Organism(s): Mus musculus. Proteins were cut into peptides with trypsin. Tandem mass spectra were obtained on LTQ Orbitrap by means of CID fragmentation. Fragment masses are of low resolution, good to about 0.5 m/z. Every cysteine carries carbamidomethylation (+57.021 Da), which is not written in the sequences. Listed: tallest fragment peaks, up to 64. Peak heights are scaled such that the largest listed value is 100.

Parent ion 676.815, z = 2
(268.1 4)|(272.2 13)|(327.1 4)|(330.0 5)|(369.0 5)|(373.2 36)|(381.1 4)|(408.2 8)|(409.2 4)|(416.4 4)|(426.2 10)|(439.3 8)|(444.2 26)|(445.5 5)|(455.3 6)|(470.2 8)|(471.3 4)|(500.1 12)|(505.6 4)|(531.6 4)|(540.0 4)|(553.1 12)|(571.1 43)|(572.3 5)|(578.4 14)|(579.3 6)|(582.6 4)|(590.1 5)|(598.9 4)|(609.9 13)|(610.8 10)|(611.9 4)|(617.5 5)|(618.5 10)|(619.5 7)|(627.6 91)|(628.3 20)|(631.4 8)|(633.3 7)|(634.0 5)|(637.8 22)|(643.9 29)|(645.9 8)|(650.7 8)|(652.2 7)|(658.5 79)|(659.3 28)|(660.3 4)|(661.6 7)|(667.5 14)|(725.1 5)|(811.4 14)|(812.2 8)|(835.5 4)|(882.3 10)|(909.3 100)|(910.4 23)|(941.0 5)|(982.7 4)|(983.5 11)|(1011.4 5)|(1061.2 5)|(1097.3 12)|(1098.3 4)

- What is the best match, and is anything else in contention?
  VGVSTPSSGAAS(ph)PR (99%)

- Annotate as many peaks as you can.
  272.2 [y2] | 439.3 [y3] | 725.1 [y7] | 909.3 [y9] | 455.3 [y9 2+] | 505.6 [y10 2+] | 1097.3 [y11] | 444.2 [b5] | 628.3 [b7] | 811.4 [y9-H3PO4] | 500.1 [y11-H3PO4 2+] | 578.4 [y13-H3PO4 2+] | 426.2 [b5-H2O] | 983.5 [b12-H3PO4] | 627.6 [precursor-H3PO4 2+] | 667.5 [precursor-H2O 2+] | 910.4 [y9 isotope]